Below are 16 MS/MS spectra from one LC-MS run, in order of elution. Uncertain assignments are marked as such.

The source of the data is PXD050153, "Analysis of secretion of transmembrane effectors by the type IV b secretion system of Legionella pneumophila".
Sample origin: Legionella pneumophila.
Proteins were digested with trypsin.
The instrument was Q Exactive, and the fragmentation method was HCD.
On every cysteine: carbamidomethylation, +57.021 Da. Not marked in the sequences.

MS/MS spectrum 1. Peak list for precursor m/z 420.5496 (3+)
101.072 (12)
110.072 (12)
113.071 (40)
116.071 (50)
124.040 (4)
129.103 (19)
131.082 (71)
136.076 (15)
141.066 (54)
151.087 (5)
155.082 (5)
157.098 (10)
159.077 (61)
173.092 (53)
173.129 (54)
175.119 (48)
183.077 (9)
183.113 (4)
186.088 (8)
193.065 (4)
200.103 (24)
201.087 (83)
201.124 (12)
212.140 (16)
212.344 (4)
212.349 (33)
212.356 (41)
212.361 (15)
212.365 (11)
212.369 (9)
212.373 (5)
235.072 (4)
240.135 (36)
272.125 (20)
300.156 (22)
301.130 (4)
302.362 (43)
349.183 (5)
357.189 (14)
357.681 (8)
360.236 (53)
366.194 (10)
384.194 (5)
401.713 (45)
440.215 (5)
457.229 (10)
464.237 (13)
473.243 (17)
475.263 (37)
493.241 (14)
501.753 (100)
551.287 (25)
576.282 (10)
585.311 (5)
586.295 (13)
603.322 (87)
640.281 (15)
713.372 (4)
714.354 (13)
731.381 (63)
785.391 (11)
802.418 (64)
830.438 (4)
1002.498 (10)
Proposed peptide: no confident match

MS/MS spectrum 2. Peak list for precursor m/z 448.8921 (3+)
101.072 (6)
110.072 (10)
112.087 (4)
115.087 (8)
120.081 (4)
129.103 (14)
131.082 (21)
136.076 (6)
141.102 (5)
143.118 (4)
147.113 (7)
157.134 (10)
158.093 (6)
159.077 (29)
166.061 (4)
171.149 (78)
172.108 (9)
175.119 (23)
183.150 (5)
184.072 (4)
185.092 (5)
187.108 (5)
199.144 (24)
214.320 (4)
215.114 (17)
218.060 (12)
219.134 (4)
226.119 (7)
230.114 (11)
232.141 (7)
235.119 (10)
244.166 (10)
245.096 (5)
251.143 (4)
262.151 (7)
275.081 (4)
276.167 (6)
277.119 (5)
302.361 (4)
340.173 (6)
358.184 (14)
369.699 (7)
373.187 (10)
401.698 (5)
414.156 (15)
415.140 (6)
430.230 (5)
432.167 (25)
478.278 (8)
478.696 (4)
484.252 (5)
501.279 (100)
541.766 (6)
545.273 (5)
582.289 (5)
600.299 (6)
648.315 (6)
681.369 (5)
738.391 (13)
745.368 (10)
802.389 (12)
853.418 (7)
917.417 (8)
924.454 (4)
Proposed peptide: unassigned

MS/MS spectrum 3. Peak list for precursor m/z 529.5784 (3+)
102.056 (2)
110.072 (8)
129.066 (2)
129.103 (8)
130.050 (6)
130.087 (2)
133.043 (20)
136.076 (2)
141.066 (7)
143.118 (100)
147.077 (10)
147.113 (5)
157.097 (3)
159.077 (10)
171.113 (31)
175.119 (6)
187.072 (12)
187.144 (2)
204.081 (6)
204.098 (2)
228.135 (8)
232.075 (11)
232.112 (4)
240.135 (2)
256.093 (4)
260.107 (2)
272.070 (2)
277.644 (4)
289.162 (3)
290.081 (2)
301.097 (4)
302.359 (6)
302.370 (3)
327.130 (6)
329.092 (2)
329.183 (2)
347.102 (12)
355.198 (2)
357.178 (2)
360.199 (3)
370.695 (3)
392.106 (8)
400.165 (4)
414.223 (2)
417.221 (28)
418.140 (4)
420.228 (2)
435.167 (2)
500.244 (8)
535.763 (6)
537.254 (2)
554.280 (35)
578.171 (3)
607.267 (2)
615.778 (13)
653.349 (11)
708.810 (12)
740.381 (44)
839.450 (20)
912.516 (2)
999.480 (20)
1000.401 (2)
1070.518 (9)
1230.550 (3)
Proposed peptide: unidentified

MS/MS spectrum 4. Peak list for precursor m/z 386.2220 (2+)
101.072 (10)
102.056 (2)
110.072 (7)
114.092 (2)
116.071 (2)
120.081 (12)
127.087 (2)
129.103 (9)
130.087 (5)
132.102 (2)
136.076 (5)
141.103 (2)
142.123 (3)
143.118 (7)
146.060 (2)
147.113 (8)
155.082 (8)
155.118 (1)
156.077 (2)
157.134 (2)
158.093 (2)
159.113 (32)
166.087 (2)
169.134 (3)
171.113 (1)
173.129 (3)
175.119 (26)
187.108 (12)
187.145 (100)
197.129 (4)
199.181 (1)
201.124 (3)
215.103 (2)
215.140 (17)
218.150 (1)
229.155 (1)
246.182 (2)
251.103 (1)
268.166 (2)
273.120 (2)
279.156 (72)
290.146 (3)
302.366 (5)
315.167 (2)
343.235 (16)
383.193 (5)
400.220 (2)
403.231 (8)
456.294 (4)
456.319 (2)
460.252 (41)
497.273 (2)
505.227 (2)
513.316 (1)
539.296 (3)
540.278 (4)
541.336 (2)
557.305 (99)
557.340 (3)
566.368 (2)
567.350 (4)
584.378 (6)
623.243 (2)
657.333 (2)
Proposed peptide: TLPGIDR
Conf.: 90%
Interpreted peaks: 175.12 y1, 290.15 y2, 403.23 y3, 460.25 y4, 557.31 y5, 279.16 y5^2, 215.14 b2, 158.09 y1-NH3, 273.12 y2-NH3, 539.30 y5-H2O, 540.28 y5-NH3, 197.13 b2-H2O, 187.15 a2, 127.09 int(PG-CO), 143.12 int(GI-CO), 155.08 int(PG), 171.11 int(GI), 268.17 int(LPG), 383.19 int(PGID)

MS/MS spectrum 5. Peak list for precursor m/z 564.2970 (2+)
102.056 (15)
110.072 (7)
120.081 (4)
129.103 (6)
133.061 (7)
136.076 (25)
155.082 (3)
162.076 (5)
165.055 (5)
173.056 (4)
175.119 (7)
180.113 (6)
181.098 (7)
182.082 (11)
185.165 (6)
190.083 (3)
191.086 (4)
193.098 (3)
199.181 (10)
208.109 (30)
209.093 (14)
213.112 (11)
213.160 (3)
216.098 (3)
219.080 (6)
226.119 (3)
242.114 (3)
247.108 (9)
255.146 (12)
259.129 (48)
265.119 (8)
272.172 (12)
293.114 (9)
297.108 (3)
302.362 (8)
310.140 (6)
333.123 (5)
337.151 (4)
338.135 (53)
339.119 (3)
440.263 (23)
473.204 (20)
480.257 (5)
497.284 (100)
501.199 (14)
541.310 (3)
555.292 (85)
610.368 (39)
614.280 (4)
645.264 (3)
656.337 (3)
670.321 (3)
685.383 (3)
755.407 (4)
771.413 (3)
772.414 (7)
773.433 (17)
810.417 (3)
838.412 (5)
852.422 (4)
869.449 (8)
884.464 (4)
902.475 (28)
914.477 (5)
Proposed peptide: unknown

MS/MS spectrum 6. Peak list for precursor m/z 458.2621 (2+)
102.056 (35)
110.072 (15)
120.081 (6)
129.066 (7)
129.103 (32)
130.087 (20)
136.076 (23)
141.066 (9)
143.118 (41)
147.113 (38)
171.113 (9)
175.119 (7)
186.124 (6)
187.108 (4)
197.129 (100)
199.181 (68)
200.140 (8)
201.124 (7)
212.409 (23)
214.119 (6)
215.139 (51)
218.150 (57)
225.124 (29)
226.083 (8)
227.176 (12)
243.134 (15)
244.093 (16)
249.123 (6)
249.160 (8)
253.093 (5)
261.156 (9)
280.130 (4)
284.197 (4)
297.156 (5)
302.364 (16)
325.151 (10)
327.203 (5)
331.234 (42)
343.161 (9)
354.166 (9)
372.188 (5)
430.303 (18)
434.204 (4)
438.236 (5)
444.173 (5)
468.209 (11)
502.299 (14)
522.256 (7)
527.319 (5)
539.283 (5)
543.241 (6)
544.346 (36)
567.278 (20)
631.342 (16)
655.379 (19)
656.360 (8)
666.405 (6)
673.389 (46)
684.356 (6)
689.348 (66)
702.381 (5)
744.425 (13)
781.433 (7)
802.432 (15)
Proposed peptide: ELENVLAK
Conf.: 98%
Interpreted peaks: 147.11 y1, 218.15 y2, 331.23 y3, 430.30 y4, 544.35 y5, 673.39 y6, 243.13 b2, 129.10 y1-H2O, 130.09 y1-NH3, 200.14 y2-H2O, 201.12 y2-NH3, 527.32 y5-NH3, 655.38 y6-H2O, 656.36 y6-NH3, 225.12 b2-H2O, 354.17 b3-H2O, 468.21 b4-H2O, 567.28 b5-H2O, 102.06 a1, 215.14 a2, 186.12 int(NV-CO), 214.12 int(NV), 226.08 int(EN-H2O), 244.09 int(EN), 284.20 int(VLA), 325.15 int(ENV-H2O), 327.20 int(NVL), 343.16 int(ENV)

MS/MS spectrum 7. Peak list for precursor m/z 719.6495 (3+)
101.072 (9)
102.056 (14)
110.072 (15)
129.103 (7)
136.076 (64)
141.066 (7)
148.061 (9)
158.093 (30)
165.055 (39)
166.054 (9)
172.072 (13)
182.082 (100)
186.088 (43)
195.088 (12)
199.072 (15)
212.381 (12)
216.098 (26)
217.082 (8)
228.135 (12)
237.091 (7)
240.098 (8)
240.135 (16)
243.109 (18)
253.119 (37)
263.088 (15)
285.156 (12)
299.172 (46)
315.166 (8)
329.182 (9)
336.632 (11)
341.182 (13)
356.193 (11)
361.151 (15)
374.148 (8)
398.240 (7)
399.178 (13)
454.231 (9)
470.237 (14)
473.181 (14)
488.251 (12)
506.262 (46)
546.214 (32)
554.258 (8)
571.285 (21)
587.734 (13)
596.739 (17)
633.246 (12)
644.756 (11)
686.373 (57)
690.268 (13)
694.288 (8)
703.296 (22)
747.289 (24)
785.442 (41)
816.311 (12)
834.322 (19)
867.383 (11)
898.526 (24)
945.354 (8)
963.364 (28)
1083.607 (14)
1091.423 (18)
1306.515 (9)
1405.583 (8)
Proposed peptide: not identified

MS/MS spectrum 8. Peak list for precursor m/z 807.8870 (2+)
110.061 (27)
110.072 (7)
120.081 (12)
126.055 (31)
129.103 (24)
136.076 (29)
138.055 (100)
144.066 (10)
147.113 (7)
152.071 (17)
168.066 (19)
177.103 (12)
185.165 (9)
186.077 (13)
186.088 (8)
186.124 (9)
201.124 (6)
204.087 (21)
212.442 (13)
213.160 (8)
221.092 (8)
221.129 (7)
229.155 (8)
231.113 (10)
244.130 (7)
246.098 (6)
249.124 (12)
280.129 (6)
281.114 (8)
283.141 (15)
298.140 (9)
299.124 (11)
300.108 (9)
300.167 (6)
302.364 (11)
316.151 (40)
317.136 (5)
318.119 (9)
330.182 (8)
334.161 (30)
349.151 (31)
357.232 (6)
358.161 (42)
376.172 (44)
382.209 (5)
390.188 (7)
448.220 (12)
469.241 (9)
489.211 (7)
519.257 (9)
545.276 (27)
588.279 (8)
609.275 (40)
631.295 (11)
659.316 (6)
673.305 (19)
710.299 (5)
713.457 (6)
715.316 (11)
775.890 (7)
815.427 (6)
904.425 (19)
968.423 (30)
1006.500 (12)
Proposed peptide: FTVNGKPFDPSMM[Oxidation]K
Conf.: 45%
Alternative assignments: FTVNGKPFDPSM[Oxidation]MK [40%]
The doubt is over which residue is modified.
Interpreted peaks under the best match: 147.11 y1, 609.28 y5, 968.42 y8, 249.12 b2, 519.26 b5, 1006.50 b9, 129.10 y1-H2O, 448.22 y4-CH4SO, 545.28 y5-CH4SO, 904.43 y8-CH4SO, 231.11 b2-H2O, 330.18 b3-H2O, 221.13 a2, 775.89 precursor-CH4SO^2, 120.08 immonium F

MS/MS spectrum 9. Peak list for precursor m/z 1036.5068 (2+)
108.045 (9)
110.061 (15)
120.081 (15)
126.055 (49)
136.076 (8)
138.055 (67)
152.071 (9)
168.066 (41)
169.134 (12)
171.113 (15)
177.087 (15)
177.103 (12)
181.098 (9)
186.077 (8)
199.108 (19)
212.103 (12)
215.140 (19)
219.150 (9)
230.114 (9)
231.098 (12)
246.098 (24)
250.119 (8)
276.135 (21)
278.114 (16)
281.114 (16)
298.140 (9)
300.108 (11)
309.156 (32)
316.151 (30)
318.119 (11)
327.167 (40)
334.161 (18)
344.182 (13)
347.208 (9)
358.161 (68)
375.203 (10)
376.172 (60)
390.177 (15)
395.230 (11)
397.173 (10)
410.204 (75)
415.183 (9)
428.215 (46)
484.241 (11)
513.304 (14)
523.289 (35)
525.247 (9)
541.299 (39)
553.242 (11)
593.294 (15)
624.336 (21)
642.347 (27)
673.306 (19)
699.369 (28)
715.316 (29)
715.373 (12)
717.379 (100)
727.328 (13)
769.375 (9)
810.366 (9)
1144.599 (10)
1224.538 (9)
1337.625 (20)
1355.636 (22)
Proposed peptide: ESPTPVSAEENTIPTQTLTG
Conf.: 60%
Interpreted peaks: 177.09 y2, 717.38 y7, 415.18 b4, 769.38 b8, 1355.64 b13, 699.37 y7-H2O, 397.17 b4-H2O, 593.29 b6-H2O, 1224.54 b12-H2O, 1337.63 b13-H2O

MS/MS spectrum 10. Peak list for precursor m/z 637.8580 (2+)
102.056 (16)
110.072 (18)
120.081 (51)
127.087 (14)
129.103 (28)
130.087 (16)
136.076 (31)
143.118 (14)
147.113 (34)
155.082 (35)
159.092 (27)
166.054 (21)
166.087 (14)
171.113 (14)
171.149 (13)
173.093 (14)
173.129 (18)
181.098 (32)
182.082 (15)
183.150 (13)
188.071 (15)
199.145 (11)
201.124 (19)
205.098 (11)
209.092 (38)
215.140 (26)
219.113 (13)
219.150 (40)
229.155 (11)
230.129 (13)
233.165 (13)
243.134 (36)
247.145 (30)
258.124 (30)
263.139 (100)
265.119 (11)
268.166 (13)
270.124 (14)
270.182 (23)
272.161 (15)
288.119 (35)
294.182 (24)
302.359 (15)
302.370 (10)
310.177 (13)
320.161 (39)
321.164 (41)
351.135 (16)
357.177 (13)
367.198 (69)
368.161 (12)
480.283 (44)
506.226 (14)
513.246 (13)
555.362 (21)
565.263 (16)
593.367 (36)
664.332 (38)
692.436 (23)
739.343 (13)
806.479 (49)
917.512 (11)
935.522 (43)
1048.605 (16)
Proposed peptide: EPIENVIIGYK
Conf.: 99%
Interpreted peaks: 147.11 y1, 310.18 y2, 367.20 y3, 480.28 y4, 593.37 y5, 692.44 y6, 806.48 y7, 935.52 y8, 1048.61 y9, 129.10 y1-H2O, 130.09 y1-NH3, 917.51 y8-H2O, 209.09 b2-H2O, 565.26 b5-H2O, 664.33 b6-H2O, 102.06 a1, 357.18 int(IEN), 136.08 immonium Y

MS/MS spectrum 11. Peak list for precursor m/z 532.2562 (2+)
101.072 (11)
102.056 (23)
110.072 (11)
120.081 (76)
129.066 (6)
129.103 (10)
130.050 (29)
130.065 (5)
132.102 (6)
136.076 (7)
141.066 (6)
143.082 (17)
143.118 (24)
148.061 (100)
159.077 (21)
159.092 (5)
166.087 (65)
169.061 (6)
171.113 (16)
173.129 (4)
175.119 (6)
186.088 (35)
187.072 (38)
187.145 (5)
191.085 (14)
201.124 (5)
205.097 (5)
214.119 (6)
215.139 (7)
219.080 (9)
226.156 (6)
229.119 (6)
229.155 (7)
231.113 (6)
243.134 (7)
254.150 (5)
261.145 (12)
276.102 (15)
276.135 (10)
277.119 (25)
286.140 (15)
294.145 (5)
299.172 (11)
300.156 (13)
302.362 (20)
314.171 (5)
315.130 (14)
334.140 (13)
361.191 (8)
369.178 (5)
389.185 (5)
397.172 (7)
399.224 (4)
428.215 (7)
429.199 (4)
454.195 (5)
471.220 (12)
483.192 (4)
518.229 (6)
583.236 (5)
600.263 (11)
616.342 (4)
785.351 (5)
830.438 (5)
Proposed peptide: SMGIEVEGLE
Conf.: 90%
Interpreted peaks: 148.06 y1, 261.15 y2, 219.08 b2, 276.10 b3, 389.19 b4, 518.23 b5, 130.05 y1-H2O, 243.13 y2-H2O, 300.16 y3-H2O, 429.20 y4-H2O, 785.35 b8-H2O, 191.09 a2, 361.19 a4, 286.14 int(VEG), 399.22 int(GIEV), 102.06 immonium E

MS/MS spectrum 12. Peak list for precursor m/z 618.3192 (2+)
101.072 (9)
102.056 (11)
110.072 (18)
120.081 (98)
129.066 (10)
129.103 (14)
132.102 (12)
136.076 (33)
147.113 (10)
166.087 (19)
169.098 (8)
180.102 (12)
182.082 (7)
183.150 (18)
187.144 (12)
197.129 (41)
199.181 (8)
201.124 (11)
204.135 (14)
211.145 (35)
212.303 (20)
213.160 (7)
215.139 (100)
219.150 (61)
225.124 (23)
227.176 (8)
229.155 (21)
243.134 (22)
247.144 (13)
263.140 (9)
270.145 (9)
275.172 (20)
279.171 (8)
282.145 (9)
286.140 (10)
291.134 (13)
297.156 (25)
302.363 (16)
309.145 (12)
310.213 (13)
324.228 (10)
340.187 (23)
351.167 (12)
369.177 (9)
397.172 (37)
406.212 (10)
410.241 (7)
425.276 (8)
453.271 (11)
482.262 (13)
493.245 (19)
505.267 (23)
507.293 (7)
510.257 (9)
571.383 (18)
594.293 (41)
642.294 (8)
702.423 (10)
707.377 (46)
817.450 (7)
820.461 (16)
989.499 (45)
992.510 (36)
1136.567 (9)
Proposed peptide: VFGDDMPTLLK
Conf.: 80%
Interpreted peaks: 147.11 y1, 571.38 y5, 702.42 y6, 817.45 y7, 989.50 y9, 1136.57 y10, 247.14 b2, 129.10 y1-H2O, 219.15 a2, 425.28 int(PTLL), 120.08 immonium F

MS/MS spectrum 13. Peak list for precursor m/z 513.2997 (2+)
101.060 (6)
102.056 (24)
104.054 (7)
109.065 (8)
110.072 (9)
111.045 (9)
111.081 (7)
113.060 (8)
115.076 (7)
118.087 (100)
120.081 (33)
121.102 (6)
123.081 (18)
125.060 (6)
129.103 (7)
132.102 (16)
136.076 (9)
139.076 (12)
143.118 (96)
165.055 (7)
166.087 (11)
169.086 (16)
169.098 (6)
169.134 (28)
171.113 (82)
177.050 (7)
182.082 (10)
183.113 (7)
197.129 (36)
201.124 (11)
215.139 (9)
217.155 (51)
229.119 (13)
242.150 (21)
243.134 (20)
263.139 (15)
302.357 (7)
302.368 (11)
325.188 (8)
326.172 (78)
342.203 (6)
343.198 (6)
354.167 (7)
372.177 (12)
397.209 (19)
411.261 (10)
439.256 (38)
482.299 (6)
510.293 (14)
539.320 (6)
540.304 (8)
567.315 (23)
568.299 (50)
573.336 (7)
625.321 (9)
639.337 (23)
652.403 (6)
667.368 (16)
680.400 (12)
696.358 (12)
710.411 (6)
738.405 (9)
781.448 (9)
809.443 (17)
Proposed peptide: GIAPVEIEVV
Conf.: 85%
Interpreted peaks: 118.09 y1, 217.16 y2, 171.11 b2, 242.15 b3, 567.32 b6, 680.40 b7, 809.44 b8, 143.12 a2, 539.32 a6, 652.40 a7, 781.45 a8, 326.17 int(PVE), 342.20 int(VEI), 354.17 int(EIE-H2O), 372.18 int(EIE), 397.21 int(APVE), 439.26 int(PVEI), 568.30 int(PVEIE), 667.37 int(PVEIEV), 102.06 immonium E

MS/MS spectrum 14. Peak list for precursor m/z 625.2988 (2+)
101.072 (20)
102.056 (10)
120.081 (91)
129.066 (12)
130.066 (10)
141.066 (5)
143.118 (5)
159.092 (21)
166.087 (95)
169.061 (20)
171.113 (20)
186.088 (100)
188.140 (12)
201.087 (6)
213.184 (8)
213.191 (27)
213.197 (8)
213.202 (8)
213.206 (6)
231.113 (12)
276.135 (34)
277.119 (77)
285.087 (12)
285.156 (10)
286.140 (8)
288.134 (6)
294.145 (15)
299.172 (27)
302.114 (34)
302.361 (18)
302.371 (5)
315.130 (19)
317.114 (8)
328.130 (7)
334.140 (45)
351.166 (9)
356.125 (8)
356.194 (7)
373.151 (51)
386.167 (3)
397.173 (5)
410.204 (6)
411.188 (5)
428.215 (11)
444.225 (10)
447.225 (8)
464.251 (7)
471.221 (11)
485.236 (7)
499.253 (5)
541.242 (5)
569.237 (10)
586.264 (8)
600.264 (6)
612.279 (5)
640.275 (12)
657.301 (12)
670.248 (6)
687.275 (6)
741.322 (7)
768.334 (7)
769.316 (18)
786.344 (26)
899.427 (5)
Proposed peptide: unidentified

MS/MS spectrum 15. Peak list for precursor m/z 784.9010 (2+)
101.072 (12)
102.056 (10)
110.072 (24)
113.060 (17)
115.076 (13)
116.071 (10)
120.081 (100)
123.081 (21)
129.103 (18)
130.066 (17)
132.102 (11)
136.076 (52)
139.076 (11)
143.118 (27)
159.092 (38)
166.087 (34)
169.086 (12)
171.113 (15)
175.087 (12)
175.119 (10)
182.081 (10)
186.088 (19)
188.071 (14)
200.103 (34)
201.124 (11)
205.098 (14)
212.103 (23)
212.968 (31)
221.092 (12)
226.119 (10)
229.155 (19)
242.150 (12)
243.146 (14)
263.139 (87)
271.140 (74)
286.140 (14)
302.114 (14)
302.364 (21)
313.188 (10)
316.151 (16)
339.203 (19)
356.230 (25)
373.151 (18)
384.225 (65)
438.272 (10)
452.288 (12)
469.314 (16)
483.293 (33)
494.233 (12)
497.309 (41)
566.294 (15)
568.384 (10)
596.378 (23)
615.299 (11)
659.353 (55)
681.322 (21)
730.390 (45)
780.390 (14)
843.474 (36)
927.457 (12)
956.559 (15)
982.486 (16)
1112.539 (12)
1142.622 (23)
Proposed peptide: not identified

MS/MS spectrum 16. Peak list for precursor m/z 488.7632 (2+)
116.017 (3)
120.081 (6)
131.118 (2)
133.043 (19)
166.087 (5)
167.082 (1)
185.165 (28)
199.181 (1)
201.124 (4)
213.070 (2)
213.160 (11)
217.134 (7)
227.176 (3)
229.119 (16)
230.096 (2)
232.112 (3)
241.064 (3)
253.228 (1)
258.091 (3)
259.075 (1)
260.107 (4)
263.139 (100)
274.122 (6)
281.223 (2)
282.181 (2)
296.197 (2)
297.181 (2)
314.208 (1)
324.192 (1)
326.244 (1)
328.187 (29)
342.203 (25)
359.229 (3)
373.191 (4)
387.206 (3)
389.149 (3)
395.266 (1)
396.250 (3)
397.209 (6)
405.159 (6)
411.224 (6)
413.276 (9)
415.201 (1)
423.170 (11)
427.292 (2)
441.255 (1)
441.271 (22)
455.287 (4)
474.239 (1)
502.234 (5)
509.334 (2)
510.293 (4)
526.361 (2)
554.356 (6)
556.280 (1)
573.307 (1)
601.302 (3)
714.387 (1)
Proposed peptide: unknown